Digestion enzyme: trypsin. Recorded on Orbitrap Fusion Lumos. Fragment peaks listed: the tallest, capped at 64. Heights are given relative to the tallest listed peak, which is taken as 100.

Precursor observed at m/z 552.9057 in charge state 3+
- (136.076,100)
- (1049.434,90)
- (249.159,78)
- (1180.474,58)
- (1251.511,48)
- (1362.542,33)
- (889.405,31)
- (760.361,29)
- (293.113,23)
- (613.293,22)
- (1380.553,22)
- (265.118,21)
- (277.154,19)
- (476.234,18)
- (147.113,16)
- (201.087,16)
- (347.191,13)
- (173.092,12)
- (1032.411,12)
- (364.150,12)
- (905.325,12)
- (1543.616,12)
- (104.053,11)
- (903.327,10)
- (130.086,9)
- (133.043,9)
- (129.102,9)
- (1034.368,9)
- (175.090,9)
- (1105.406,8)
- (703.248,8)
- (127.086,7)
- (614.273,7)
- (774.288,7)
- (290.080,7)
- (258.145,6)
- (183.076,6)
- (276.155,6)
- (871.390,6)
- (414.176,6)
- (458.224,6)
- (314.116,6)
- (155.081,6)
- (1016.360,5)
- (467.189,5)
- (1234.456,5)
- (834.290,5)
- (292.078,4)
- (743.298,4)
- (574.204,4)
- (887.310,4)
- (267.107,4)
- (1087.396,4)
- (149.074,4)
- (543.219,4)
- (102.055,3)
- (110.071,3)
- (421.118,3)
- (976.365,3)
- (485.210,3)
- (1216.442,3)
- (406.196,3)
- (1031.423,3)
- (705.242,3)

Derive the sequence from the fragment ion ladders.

From precursor m/z 552.9057 and charge 3+, the neutral mass comes to 1655.695 Da.

For the y series, read from the C-terminus and start from water plus a proton (19.018):
y1 147.113: +128.095 = K
y2 276.155: +129.042 = E
y3 347.191: +71.036 = A
y4 476.234: +129.043 = E
y5 613.293: +137.059 = H
y6 760.361: +147.068 = F
y7 889.405: +129.044 = E
y8 1049.434: +160.029 = C(+57.02)
y9 1180.474: +131.040 = M
y10 1251.511: +71.037 = A
y11 1380.553: +129.042 = E
y12 1543.616: +163.063 = Y
Between the last y ion and the whole peptide (MH+): 113.09 = L/I

The b ions, taken from the N-terminus, build up from a proton (1.007):
b2 277.154: +276.147 = maybe L/I + Y; order not shown
b3 406.196: +129.042 = E

The matching sequence is LYEAMC[Carbamidomethyl]EFHEAEK, which has a calculated mass of 1655.696 Da. These steps cannot tell L from I.

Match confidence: secure, 99%
Marked peaks: {"136.076": "immonium Y", "1049.434": "y8", "249.159": "a2", "1180.474": "y9", "1251.511": "y10", "1362.542": "y11-H2O", "889.405": "y7", "760.361": "y6", "293.113": "YE internal", "613.293": "y5", "1380.553": "y11", "265.118": "YE-CO internal", "277.154": "b2", "476.234": "y4", "147.113": "y1", "201.087": "EA internal", "347.191": "y3", "173.092": "EA-CO internal", "1032.411": "y8-NH3", "364.150": "YEA internal", "1543.616": "y12", "104.053": "immonium M", "130.086": "y1-NH3", "133.043": "immonium C(cam)", "129.102": "y1-H2O", "290.080": "C[Carbamidomethyl]E internal", "258.145": "y2-H2O", "183.076": "EA-H2O internal", "276.155": "y2", "871.390": "y7-H2O", "414.176": "EFH internal", "458.224": "y4-H2O", "467.189": "HEAE internal", "292.078": "MC[Carbamidomethyl] internal", "574.204": "C[Carbamidomethyl]EFH internal", "267.107": "HE internal", "543.219": "EFHE internal", "102.055": "immonium E", "110.071": "immonium H", "421.118": "MC[Carbamidomethyl]E internal", "485.210": "FHEA internal", "406.196": "b3", "1031.423": "y8-H2O"}